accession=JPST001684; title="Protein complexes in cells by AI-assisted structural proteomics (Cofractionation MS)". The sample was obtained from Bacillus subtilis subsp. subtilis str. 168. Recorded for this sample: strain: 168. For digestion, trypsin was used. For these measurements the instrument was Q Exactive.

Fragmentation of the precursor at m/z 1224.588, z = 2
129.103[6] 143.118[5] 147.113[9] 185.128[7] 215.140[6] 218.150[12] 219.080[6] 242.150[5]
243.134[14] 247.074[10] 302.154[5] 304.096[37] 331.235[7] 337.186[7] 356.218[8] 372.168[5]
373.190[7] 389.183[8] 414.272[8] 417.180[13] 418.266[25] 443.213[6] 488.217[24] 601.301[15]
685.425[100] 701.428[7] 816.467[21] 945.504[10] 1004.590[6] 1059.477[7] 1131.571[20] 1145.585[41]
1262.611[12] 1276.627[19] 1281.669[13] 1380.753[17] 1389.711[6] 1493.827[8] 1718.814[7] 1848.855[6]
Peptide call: DMGIALEEAELMGE[+14.0157]EMPGLSLAK [medium, 80%]
Peak assignments: 147.113 is y1, 218.150 is y2, 331.235 is y3, 418.266 is y4, 685.425 is y7, 816.467 is y8, 945.504 is y9, 1145.585 is y11, 1276.627 is y12, 1389.711 is y13, 247.074 is b2, 304.096 is b3, 417.180 is b4, 488.217 is b5, 601.301 is b6, 129.103 is y1-H2O, 219.080 is a2, 389.183 is a4, 185.128 is internal IA, 215.140 is internal LE-CO, 242.150 is internal GIA, 243.134 is internal LE, 302.154 is internal MGI, 373.190 is internal MGIA, 443.213 is internal ALEE